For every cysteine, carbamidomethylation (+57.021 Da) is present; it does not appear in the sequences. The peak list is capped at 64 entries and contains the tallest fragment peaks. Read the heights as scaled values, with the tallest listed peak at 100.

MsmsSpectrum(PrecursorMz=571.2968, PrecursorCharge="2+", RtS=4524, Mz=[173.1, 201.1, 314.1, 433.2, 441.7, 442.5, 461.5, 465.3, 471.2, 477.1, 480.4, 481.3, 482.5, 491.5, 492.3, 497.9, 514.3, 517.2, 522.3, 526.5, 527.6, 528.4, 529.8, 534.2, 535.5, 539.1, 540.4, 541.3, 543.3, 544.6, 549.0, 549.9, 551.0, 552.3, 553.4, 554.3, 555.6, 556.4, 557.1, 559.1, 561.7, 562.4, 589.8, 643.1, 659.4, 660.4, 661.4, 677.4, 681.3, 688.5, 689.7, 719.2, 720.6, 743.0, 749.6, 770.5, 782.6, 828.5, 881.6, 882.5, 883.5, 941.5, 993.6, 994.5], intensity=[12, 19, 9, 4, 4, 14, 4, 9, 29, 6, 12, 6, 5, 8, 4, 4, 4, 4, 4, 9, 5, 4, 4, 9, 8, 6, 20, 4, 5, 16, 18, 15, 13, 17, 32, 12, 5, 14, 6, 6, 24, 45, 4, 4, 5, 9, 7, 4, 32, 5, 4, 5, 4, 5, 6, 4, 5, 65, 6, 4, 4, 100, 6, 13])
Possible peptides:
1. TVIFESFNGK 99%
Calculated mass: 1140.5815 Da
Error: -2.2 ppm
Share of listed intensity explained: 47%
Backbone bonds with an ion: 5 of 9
Protein match: Teichoic acid poly(glycerol phosphate) polymerase (tagF, P13485)
Position in protein: 383-392
Species: Bacillus subtilis
Observed mass: 1140.579 Da
Stretches of unproven order: T1-V2, F7-K10
Identified fragments:
173.1	a2
201.1	b2
314.1	b3
433.2	a4
461.5	b4
465.3	y4
471.2	y8²⁺
552.3	y5
562.4	precursor-H2O²⁺
659.4	b6-H2O
677.4	b6
681.3	y6
828.5	y7
941.5	y8

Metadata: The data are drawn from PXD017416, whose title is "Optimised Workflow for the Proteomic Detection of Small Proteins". The sample under study is from Bacillus subtilis subsp. subtilis str. 168. Sample conditions: strain: 168 trp+; material: cells; extract: Lys-C digest; method: LTQ Orbitrap Elite, CID. Precursors were fragmented using CID. Fragments were measured at unit resolution, so match them within 0.5 m/z.